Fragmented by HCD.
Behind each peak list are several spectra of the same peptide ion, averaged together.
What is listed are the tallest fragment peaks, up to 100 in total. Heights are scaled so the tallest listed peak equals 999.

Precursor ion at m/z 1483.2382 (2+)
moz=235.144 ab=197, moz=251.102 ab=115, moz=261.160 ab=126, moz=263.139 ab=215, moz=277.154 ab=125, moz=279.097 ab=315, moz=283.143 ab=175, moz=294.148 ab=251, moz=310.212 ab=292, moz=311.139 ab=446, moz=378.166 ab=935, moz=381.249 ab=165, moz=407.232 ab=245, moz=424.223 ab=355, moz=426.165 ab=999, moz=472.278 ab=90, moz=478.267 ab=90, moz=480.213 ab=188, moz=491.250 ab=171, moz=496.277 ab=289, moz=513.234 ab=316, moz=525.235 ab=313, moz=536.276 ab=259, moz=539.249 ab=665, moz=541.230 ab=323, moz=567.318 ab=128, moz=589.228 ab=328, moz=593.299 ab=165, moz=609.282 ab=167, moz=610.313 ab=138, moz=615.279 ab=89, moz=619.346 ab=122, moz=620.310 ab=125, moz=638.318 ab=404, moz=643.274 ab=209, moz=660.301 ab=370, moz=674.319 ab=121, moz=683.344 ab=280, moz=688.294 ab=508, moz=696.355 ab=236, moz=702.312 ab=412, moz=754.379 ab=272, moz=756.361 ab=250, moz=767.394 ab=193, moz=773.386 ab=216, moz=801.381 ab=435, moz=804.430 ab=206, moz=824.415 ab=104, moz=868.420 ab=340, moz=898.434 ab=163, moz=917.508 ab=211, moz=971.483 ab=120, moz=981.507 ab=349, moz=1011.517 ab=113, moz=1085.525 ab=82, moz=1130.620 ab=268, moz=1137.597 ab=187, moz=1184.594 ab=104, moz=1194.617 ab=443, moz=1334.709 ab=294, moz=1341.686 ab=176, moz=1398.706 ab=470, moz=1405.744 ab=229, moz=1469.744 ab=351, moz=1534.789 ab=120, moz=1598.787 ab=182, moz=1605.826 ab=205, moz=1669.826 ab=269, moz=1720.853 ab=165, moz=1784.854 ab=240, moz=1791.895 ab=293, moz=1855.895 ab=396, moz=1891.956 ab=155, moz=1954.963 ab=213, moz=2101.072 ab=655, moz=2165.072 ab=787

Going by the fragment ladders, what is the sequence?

Precursor: m/z 1483.2382; charge: 2+; neutral mass: 2964.462 Da.

Series: y; read from: C-terminus; start: water plus a proton (19.018):
y2 294.148: +275.130 = a gap, perhaps F + Q, or K + M(+15.99)
y3 407.232: +113.084 = L/I
y4 536.276: +129.044 = E
y5 683.344: +147.068 = F
y6 754.379: +71.035 = A
y7 868.420: +114.041 = N
y8 981.507: +113.087 = L/I
y? 1137.597: +156.090 = a gap, perhaps R, or G + V
y? 1194.617: +57.020 = G
y? 1341.686: +147.069 = F
y? 1398.706: +57.020 = G
y? 1469.744: +71.038 = A
y? 1598.787: +129.043 = E
y? 1669.826: +71.039 = A
y? 1784.854: +115.028 = D
y? 1855.895: +71.041 = A
y? 1954.963: +99.068 = V
From: last y ion; to: whole peptide (MH+); difference: 1010.51 = an unassigned stretch

Beginning at a proton (1.007), read the b ions from the N-terminus:
b2 263.139: +262.132 = a gap, perhaps V + Y
b3 378.166: +115.027 = D
b4 541.230: +163.064 = Y
b5 688.294: +147.064 = F
b6 801.381: +113.087 = L/I
b7 898.434: +97.053 = P
b8 1011.517: +113.083 = L/I

These steps get as far as [262.132 Da]DYFLPLVADAEAGFG[156.090 Da]LNAFEL[275.130 Da], leaving the gaps open. Read L as L or I.

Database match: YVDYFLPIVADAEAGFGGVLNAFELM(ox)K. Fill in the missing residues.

The gap of 262.132 is YV, calculated 262.132.
The gap of 156.090 is GV, calculated 156.090.
The gap of 275.130 is M(ox)K, calculated 275.130.
Calculated mass 2964.462 Da; observed 2964.462 Da.

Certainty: near certain
Fragment ions:
mz,ion
426.165,int(DYF)
378.166,b3
539.249,int(DYFL)
2101.072,y21-CH4SO
688.294,b5
1398.706,y13
311.139,int(YF)
1194.617,y11
801.381,b6
1855.895,y18
660.301,a5
424.223,int(YFL)
1469.744,y14
981.507,y8
868.420,y7
541.230,b4
513.234,a4
279.097,int(DY)
525.235,int(VDYF)
1334.709,y13-CH4SO
1791.895,y18-CH4SO
310.212,int(PIV)
496.277,int(PIVAD)
683.344,y5
754.379,y6
1669.826,y16
1130.620,y11-CH4SO
536.276,y4
294.148,y2
407.232,y3
1784.854,y17
1405.744,y14-CH4SO
773.386,a6
263.139,b2
1954.963,y19
917.508,y8-CH4SO
804.430,y7-CH4SO
1605.826,y16-CH4SO
235.144,a2
1137.597,y10
1598.787,y15
1341.686,y12
283.143,int(YF-CO)
381.249,int(PIVA)
1720.853,y17-CH4SO
898.434,b7
567.318,int(PIVADA)
261.160,int(FL)
619.346,y5-CH4SO
1534.789,y15-CH4SO
251.102,int(DY-CO)
1011.517,b8
472.278,y4-CH4SO